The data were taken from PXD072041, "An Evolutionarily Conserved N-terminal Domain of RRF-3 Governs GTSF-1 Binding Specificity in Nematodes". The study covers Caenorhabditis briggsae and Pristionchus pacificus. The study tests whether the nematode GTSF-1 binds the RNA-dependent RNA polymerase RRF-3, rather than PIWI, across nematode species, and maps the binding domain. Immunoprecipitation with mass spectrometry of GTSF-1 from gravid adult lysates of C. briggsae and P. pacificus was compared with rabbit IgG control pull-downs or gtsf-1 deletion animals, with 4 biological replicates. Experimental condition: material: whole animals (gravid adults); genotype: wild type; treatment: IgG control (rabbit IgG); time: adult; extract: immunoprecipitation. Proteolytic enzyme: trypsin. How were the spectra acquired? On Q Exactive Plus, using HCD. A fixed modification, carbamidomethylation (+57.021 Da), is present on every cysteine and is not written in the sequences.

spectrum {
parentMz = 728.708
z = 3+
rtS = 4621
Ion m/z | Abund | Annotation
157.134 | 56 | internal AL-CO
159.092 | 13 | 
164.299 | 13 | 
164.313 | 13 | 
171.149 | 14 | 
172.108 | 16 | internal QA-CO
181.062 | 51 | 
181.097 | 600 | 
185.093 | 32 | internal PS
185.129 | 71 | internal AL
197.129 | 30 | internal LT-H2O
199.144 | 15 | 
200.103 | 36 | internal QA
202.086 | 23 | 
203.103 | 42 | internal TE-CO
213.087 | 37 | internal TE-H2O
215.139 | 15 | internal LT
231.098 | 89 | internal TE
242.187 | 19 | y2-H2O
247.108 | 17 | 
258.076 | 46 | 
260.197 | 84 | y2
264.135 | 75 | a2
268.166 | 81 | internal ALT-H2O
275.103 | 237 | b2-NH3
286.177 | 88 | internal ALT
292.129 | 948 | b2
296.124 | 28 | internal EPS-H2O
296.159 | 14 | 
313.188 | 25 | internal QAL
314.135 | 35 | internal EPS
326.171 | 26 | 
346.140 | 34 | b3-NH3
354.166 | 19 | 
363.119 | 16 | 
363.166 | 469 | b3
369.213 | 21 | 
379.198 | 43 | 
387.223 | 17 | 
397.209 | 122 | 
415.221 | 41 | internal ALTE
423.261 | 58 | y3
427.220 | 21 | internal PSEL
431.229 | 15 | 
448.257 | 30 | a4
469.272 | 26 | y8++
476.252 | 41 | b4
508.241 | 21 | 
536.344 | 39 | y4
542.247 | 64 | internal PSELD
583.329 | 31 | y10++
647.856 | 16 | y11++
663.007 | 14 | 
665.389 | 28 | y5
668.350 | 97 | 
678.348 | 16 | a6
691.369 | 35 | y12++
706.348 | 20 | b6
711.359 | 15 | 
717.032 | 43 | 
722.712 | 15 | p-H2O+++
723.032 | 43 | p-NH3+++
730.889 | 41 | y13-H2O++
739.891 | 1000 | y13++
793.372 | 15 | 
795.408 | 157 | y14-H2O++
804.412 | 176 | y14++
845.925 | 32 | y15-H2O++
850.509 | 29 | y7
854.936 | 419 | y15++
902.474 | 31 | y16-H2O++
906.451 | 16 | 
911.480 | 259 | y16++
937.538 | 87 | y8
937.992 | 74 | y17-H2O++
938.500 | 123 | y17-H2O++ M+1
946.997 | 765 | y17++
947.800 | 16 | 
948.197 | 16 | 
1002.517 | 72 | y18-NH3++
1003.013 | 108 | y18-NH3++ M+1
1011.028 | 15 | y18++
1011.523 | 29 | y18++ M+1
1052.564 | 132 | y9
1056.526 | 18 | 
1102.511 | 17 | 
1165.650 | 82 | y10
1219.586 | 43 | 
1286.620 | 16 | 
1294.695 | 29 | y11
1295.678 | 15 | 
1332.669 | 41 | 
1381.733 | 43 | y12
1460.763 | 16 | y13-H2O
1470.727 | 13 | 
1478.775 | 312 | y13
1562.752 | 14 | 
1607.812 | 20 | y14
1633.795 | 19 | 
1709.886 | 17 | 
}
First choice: YQALTEPSELDSGKELYIK, probability 0.99
Modifications: none | Formula: C98H154N22O34 | Intensity explained: 82% | Protein match: Heat shock protein 90 (WBGene00107635, A0A8R1YC69) | Observed mass: 2183.102 Da | Order not shown by the fragments: G13-K14, I18-K19